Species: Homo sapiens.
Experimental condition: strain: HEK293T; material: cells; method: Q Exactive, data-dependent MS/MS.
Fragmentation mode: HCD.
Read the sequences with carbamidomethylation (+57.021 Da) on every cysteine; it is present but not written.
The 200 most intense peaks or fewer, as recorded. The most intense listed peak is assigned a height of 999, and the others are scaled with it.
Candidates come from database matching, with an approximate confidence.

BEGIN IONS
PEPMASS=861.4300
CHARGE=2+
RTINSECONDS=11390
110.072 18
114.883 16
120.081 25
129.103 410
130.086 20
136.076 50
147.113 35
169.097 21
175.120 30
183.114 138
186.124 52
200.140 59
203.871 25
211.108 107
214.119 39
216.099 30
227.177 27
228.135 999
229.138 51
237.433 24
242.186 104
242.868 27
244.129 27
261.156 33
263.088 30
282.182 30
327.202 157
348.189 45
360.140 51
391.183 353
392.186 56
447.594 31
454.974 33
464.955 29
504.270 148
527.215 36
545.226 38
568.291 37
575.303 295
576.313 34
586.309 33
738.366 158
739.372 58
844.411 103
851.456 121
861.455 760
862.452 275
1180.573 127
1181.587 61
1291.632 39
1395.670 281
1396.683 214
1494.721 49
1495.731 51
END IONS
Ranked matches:
1) LNVSQDDVLYALKDE (prob. 0.90)
Formula: C75H120N18O28
Mass error: -3.8 ppm
Intensity explained: 61%
From protein: Origin recognition complex subunit 1 (ORC1, Q13415)
Location: 847-861
Measured neutral mass: 1720.845 Da
Residues whose order the peaks leave open: L1-N2, S4-Q5, D6-V8, D14-E15
Ions assigned: y2+ (263.088), y3+ (391.183), y4+ (504.270), y5+ (575.303), y6+ (738.366), y7+ (851.456), y10+ (1180.573), y12+ (1395.670), y13+ (1494.721), b2+ (228.135), b3+ (327.202), b2-NH3+ (211.108), a2+ (200.140), internal NV-CO (186.124), internal NV (214.119), internal SQ (216.099), internal LK (242.186), internal KD (244.129), internal LYA (348.189), imm Y (136.076), b2+ isotope (229.138), y3+ isotope (392.186), y6+ isotope (739.372), y10+ isotope (1181.587), y12+ isotope (1396.683), y13+ isotope (1495.731)